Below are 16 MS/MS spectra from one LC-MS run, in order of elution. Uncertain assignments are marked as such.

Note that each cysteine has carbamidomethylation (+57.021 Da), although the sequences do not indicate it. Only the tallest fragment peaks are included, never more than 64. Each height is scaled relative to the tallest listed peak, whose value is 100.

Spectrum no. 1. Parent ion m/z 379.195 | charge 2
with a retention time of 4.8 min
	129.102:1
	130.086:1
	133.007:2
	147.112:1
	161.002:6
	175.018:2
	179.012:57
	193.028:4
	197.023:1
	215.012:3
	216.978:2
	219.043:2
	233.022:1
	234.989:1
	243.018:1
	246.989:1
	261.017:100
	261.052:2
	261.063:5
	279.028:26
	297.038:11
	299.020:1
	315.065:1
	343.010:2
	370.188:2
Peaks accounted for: y1-H2O at 129.102, y1-NH3 at 130.086, y1 at 147.112, p-H2O 2+ at 370.188
First choice: ESGHSLK
Reliability: 60%

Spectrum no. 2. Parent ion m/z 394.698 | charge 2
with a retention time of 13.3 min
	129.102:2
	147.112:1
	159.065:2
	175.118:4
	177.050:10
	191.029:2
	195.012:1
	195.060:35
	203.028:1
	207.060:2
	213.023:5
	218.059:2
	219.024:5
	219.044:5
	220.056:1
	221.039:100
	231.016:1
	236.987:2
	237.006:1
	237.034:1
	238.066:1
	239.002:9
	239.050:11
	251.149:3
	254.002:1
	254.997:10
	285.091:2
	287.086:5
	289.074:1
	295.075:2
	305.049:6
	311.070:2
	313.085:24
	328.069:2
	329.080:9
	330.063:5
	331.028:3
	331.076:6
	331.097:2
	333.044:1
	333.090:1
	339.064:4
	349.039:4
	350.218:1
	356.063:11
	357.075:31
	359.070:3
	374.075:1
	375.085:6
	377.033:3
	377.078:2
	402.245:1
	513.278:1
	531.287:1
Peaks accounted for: y1 at 175.118, y3 at 402.245, y4-H2O at 513.278, y4 at 531.287
First choice: EGAENLR
Reliability: 90%

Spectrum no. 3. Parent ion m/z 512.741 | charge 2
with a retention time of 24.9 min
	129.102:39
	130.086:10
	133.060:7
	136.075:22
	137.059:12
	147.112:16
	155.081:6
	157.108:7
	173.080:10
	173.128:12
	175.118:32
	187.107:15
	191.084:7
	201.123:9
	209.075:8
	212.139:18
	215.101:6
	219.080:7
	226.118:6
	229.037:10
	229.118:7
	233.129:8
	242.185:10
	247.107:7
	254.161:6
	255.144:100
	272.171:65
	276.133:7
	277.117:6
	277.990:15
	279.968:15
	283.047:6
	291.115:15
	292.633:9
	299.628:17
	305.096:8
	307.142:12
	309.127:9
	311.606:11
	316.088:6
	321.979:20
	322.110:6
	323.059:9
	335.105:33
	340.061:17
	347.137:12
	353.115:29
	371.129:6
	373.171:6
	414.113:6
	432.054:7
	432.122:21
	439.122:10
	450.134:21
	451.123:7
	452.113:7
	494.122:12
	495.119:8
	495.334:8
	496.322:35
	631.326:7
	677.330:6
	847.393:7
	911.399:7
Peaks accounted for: y1-H2O at 129.102, y1-NH3 at 130.086, y1 at 147.112, a2 at 173.128, b2 at 201.123, y2 at 307.142, y5 at 677.330, y7-CH4SO at 847.393, y7 at 911.399
First choice: LSM[Oxidation]EQICK
Reliability: 90%

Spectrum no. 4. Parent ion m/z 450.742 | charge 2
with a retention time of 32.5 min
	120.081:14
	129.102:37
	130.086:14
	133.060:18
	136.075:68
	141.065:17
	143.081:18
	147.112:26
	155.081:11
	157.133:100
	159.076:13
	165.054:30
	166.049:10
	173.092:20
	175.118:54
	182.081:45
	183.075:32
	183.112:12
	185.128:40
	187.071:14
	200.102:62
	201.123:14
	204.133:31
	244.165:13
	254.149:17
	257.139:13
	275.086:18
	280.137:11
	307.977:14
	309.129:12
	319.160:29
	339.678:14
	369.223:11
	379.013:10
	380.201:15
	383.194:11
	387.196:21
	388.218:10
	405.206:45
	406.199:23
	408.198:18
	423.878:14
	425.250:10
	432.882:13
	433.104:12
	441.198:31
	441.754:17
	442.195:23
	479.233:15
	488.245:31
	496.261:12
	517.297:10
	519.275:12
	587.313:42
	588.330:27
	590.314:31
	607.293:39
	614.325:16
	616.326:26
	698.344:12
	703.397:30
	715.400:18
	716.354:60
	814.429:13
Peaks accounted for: a2 at 157.133, y1 at 175.118, b2 at 185.128, y5 at 587.313, y6-H2O at 698.344, y6 at 716.354
First choice: ALELPSDR
Reliability: 85%

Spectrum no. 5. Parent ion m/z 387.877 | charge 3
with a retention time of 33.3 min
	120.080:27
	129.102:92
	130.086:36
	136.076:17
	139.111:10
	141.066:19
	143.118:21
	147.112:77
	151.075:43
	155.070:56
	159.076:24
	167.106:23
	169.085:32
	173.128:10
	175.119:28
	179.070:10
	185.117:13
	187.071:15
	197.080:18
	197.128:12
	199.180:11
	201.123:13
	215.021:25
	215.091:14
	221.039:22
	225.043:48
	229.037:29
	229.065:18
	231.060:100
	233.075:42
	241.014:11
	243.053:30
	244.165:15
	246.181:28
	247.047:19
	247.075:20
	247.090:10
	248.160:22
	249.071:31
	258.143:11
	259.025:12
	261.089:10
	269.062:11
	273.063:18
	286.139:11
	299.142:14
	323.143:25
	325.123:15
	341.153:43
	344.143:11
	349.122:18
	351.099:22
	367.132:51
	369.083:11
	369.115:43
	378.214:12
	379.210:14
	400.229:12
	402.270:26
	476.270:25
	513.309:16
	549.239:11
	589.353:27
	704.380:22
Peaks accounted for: y1-H2O at 129.102, y1-NH3 at 130.086, y1 at 147.112, y3 2+ at 173.128, y2 at 246.181, y4 at 402.270, y5-H2O at 513.309
First choice: LKEEMEGVVK
Reliability: 90%

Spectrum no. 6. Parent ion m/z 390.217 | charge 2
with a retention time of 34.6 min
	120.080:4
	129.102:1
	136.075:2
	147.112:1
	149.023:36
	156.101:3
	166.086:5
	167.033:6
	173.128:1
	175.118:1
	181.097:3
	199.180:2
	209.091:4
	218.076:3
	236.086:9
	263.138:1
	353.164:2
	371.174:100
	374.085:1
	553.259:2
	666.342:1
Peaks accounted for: y1-H2O at 129.102, Imm-Y at 136.075, y1 at 147.112, a2 at 199.180, y5 at 553.259, y6 at 666.342
First choice: LLGEGYK
Reliability: 90%

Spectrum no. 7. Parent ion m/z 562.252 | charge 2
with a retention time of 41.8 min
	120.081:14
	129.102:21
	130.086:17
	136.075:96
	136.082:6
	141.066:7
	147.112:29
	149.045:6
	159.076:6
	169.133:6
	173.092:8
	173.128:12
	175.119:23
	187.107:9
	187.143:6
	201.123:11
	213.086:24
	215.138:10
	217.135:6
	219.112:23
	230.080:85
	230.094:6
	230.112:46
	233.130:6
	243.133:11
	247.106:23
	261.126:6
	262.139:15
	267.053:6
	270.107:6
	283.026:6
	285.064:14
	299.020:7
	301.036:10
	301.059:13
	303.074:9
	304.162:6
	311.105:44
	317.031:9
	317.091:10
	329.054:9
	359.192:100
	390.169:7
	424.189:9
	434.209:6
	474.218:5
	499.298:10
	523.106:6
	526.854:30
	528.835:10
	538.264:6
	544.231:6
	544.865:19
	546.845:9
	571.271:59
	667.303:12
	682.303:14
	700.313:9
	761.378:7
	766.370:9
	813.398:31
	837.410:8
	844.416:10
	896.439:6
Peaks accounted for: y1-H2O at 129.102, y1-NH3 at 130.086, Imm-Y at 136.075, y1 at 147.112, b2-CH4SO at 247.106, y2 at 262.139, b2 at 311.105, y3 at 359.192, M[Oxidation]LE internal at 390.169, b3 at 424.189, y4 at 474.218, y5 at 571.271, y6-H2O at 682.303, y6 at 700.313, y7 at 813.398, y8-CH4SO at 896.439
First choice: YM[Oxidation]LEPDPDK
Reliability: 99%

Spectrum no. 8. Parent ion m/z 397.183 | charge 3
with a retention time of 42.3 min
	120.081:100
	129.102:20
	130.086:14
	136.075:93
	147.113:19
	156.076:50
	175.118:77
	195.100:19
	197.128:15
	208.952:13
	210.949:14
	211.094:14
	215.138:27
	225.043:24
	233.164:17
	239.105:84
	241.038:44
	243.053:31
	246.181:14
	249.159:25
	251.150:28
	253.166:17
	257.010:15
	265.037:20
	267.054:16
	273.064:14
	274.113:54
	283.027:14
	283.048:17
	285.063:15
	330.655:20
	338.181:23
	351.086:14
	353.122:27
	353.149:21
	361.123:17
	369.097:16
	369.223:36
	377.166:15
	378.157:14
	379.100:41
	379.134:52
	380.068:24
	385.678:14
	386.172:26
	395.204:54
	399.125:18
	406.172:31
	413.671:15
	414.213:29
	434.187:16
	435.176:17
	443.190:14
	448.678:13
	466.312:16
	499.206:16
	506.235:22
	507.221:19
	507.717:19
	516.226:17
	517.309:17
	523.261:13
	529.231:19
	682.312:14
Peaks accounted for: Imm-F at 120.081, Imm-Y at 136.075, y1 at 175.118, y7 2+ at 413.671
First choice: LSYTCEGGFR
Reliability: 35%

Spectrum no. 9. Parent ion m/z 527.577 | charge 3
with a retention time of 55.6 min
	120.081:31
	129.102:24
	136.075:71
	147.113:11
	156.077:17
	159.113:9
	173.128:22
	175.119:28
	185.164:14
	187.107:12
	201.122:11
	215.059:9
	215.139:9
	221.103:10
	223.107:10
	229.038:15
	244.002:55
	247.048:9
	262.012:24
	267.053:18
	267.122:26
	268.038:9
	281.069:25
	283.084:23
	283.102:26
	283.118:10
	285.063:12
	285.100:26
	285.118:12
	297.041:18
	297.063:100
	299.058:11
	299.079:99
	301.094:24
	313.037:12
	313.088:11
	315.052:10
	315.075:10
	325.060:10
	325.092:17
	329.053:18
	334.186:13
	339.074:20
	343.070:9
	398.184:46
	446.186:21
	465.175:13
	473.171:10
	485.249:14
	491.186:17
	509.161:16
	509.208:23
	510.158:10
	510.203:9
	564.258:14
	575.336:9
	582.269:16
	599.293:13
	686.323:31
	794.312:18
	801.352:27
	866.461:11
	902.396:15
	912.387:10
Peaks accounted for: Imm-F at 120.081, Imm-Y at 136.075, y1 at 175.119, b2-CH4SO at 221.103, b2 at 285.100, b3-CH4SO at 334.186, b3 at 398.184, y3 at 485.249, b5-H2O at 564.258, b5 at 582.269, y4 at 599.293, y5 at 686.323, y6 at 801.352, y7 at 902.396
First choice: M[Oxidation]HLPSPTDSNFYR
Reliability: 99%

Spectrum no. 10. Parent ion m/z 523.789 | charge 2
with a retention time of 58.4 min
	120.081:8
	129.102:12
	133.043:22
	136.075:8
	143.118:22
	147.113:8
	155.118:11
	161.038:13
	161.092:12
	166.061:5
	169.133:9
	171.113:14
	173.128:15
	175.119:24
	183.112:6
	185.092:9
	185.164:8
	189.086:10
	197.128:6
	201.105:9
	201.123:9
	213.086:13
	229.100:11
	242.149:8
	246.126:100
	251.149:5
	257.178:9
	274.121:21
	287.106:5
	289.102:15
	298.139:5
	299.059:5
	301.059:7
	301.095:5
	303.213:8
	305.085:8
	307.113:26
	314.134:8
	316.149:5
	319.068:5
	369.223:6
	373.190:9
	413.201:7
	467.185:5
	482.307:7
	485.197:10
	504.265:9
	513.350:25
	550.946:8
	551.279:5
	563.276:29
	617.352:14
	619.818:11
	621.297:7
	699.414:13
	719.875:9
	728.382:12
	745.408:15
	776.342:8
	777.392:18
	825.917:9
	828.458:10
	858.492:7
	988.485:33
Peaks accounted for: y1-H2O at 129.102, y1 at 147.113, a2 at 161.092, b2 at 189.086, b4-NH3 at 413.201, y4 at 504.265, y5 at 617.352, y6-NH3 at 728.382, y6 at 745.408, y7 at 858.492
First choice: TSIQIDLEK
Reliability: 90%

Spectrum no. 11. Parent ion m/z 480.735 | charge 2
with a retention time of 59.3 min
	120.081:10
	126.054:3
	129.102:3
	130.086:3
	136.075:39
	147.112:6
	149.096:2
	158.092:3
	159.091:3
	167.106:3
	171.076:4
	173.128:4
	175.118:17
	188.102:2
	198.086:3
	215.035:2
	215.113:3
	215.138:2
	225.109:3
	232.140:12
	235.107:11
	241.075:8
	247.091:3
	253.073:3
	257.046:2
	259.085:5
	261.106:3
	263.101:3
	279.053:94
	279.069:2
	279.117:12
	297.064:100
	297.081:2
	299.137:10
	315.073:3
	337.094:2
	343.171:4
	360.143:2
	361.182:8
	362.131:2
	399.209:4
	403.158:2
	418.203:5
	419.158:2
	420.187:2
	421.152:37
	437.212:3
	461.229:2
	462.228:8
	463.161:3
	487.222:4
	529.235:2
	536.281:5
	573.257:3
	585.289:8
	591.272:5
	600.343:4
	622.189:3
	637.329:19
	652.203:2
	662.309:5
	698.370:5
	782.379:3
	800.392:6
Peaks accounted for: Imm-F at 120.081, y1-NH3 at 158.092, Imm-W at 159.091, y1 at 175.118, a2 at 235.107, b2 at 263.101, y3 at 399.209, y4 at 585.289, y5 at 698.370
First choice: DFLWSHR
Reliability: 90%

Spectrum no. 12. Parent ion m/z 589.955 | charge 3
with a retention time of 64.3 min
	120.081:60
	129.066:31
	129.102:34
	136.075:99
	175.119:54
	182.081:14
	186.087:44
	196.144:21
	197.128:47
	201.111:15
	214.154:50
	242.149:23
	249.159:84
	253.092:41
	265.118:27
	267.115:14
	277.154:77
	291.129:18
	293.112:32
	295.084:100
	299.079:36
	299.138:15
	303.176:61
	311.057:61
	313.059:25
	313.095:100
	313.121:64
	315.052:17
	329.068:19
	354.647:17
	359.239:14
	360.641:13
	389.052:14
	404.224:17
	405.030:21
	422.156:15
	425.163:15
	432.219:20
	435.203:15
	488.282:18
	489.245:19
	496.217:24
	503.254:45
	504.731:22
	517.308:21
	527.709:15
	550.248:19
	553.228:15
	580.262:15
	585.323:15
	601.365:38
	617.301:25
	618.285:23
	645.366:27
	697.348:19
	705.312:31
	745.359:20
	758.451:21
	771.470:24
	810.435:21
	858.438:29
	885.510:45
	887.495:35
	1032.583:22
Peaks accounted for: Imm-F at 120.081, y1 at 175.119, b2 at 253.092, y3 at 359.239, y4 at 488.282, b9 2+ at 527.709, y10 2+ at 585.323, y5 at 601.365, b12 2+ at 705.312, y7 at 771.470, y8 at 885.510, y9 at 1032.583
First choice: DHM[Oxidation]AQHFNGLLEIAR
Reliability: 99%
Likely interfering peptide: DLKPENIVLQQGEQR, charge 3, m/z 589.65; its peaks: y2 at 303.176, y3 at 432.219, y5 at 617.301, b6 at 697.348, y6 at 745.359, b7 at 810.435, y7 at 858.438

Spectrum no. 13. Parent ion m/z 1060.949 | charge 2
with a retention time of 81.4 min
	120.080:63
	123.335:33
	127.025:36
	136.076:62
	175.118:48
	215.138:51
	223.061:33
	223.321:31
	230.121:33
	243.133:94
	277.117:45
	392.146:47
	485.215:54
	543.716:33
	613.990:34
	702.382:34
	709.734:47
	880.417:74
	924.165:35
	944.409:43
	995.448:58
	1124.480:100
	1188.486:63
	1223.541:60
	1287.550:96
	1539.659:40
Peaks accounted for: Imm-F at 120.080, Imm-Y at 136.076, y1 at 175.118, a2 at 215.138, b2 at 243.133, EF internal at 277.117, FED internal at 392.146, y3 at 485.215, y8-CH4SO at 880.417, y8 at 944.409, y10-CH4SO at 1124.480, y10 at 1188.486, y11-CH4SO at 1223.541, y11 at 1287.550
First choice: LEFEDEAVEDSESGVYM[Oxidation]R
Reliability: 90%

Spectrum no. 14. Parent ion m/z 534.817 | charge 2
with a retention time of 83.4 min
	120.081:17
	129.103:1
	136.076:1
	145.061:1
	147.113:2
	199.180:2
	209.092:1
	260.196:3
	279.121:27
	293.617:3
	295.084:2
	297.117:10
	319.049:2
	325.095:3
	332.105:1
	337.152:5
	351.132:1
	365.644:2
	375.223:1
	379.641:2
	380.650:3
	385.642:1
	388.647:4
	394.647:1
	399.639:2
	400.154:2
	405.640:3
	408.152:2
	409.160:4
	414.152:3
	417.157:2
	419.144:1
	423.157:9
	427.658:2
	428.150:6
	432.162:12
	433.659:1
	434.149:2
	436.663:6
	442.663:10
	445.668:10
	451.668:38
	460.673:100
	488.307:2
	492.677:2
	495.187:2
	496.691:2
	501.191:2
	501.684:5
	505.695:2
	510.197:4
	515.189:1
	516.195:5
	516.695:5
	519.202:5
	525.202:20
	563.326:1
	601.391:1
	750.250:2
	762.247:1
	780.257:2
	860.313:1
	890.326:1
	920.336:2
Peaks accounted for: y1-H2O at 129.103, y1 at 147.113, b2-H2O at 209.092, y2 at 260.196, b3-H2O at 337.152, y3 at 375.223, y4 at 488.307, y5 at 601.391
First choice: EPQLLLDIK
Reliability: 90%

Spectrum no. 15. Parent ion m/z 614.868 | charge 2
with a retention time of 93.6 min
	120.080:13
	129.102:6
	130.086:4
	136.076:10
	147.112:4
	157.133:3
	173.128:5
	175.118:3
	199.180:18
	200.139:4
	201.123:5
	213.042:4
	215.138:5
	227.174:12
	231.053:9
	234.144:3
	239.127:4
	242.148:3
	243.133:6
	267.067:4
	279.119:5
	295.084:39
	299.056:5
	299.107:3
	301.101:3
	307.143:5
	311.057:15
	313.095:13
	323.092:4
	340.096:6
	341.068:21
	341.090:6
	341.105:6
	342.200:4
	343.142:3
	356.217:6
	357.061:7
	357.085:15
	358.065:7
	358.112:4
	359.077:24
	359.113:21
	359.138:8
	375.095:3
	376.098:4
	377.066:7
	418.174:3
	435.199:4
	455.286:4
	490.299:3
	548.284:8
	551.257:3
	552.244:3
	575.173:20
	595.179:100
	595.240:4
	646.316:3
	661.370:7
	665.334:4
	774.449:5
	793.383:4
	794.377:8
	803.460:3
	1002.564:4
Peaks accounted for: y1-H2O at 129.102, y1-NH3 at 130.086, y1 at 147.112, a2 at 199.180, b2 at 227.174, y2 at 307.143, b3 at 356.217, y3-NH3 at 418.174, y3 at 435.199, b4 at 455.286, y4 at 548.284, y5 at 661.370, y6 at 774.449, y8 at 1002.564
First choice: LLEVIILQCK
Reliability: 90%

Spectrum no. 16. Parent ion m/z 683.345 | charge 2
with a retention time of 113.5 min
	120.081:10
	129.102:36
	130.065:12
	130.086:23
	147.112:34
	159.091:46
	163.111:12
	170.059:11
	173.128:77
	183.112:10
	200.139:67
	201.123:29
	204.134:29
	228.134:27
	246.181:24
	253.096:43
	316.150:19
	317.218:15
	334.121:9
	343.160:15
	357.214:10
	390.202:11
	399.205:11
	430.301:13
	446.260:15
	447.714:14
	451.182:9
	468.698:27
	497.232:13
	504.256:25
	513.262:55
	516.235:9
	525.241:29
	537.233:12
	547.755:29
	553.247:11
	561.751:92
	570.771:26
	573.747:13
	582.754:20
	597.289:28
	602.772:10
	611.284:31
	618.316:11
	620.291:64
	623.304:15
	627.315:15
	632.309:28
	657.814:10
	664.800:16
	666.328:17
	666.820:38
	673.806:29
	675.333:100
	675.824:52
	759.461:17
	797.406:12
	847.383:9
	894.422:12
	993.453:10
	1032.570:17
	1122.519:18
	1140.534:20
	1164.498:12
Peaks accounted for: y1-H2O at 129.102, y1-NH3 at 130.086, y1 at 147.112, Imm-W at 159.091, y2 at 204.134, y3 at 317.218, b2 at 334.121, y4 at 430.301, y7 at 759.461, y9 at 1032.570
First choice: WM[Oxidation]SWESILLGK
Reliability: 90%

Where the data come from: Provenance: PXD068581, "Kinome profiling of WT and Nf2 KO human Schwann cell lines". This sample is of Homo sapiens origin. Conditions of this sample: strain: hTERT ipn02.3 2lambda Schwann cell line; material: cultured Schwann cells; genotype: NF2 knockout; clone: NF2 knockout clone 3; medium: DMEM with 10% fetal bovine serum; extract: multiplexed kinase inhibitor bead (MIB) enrichment. The protein sample was treated with trypsin for digestion. Recorded with HCD fragmentation (instrument: Q Exactive HF).